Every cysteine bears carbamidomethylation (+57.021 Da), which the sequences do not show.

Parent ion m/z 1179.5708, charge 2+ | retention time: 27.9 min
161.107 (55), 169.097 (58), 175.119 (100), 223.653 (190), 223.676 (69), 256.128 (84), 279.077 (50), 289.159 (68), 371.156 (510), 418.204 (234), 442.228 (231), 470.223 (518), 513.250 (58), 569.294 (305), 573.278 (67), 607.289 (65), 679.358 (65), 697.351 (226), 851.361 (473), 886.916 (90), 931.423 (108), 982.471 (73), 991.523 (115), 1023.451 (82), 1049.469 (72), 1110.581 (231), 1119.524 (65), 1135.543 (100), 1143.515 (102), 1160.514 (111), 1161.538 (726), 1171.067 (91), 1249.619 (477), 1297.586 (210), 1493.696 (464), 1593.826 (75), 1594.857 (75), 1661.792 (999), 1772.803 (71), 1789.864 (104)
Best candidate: PASDVVQPAPVHTQGQVNDENR (0.99)
Modified residues: none
Chemical formula: C98H156N32O36
Theoretical neutral mass: 2357.1360 Da
Matched intensity: 60%
Bonds covered: 13 of 21
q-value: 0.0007
Organism: Mus musculus
Residues whose order the peaks leave open: P1-A2, P8-A9, P10-V11, T13-Q14, G15-D19
Peaks accounted for:
mz,ion
169.097,b2
175.119,y1
256.128,b3
289.159,y2
371.156,b4
418.204,y3
442.228,a5
470.223,b5
569.294,b6
697.351,b7
886.916,y16-NH3(2+)
931.423,y8
1143.515,y10-NH3
1160.514,y10
1171.067,precursor-NH3(2+)
1297.586,y11
1493.696,y13
1661.792,y15
1772.803,y16-NH3
1789.864,y16

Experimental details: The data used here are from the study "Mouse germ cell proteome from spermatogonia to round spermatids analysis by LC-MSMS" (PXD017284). The sample was obtained from Mus musculus. Recorded for this sample: material: male germ cells; fraction: fraction 1. Cleavage enzyme: trypsin. The instrument was Q Exactive HF, and the fragmentation method was HCD.